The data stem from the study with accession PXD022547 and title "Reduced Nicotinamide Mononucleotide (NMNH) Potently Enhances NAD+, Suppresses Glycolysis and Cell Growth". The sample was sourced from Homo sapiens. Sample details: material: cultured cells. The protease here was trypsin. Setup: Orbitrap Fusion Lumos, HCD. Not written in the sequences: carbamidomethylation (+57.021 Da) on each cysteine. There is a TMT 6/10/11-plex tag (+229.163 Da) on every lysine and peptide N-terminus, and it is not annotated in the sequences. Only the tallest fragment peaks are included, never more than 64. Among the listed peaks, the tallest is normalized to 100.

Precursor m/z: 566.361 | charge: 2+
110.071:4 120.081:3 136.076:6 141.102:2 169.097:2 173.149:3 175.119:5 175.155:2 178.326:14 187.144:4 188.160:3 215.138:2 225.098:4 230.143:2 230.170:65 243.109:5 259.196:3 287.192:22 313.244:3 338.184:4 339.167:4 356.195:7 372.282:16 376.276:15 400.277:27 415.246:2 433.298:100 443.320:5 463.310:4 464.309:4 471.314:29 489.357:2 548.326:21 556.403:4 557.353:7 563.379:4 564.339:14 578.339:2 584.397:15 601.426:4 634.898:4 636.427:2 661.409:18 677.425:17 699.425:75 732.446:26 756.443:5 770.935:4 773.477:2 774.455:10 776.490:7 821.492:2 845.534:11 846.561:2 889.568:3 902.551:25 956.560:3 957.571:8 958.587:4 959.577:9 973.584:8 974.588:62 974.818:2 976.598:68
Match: GLALDGK
Match confidence: strong, 85%
Next best: GIALDGK, very weak, 10%
Chemical formula: C45[13C]8H92N10[15N]2O14
Calculated mass: 1130.7065 Da
Explained intensity: 56%
Bond coverage: 6 of 6
Residues whose order the peaks leave open: none
Peak labels for the leading candidate: 230.170 is whole tag | 259.196 is a1 | 287.192 is b1 | 372.282 is a2 | 376.276 is y1 | 400.277 is b2 | 433.298 is y2 | 443.320 is a3 | 471.314 is b3 | 548.326 is y3 | 556.403 is a4 | 557.353 is precursor-H2O 2+ | 584.397 is b4 | 661.409 is y4 | 699.425 is b5 | 732.446 is y5 | 756.443 is b6 | 845.534 is y6